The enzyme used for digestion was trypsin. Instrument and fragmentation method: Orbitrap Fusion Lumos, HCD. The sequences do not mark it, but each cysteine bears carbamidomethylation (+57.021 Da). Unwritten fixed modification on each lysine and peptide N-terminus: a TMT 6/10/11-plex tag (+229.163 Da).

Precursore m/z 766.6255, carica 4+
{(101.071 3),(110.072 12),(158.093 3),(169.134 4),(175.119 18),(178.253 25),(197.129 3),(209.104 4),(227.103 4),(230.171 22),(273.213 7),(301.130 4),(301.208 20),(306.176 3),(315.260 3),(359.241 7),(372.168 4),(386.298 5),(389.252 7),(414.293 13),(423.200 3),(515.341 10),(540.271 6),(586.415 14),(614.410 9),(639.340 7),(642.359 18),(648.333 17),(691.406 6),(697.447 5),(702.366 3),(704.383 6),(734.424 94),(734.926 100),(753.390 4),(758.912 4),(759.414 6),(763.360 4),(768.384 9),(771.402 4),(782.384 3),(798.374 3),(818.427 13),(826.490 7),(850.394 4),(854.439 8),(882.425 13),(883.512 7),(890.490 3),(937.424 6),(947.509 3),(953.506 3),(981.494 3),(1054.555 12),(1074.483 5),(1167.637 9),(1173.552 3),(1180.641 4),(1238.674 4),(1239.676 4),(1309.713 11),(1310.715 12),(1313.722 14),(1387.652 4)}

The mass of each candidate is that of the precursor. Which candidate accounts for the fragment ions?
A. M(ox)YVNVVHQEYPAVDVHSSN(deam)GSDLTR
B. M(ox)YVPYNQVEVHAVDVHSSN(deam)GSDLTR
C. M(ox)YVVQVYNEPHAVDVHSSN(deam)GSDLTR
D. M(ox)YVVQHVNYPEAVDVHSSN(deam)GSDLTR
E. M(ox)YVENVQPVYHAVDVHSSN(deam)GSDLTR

The answer is M(ox)YVENVQPVYHAVDVHSSN(deam)GSDLTR, option E.

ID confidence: 99%
Explained peaks:
175.119	y1
389.252	y3
648.333	y6
763.360	y7
850.394	y8
937.424	y9
1074.483	y10
1173.552	y11
1387.652	y13
798.374	y15(2+)
540.271	b2
639.340	b3
768.384	b4
882.425	b5
981.494	b6
158.093	y1-17
704.383	b4-64
818.427	b5-64
101.071	imm(Q)
110.072	imm(H)
230.171	cleaved tag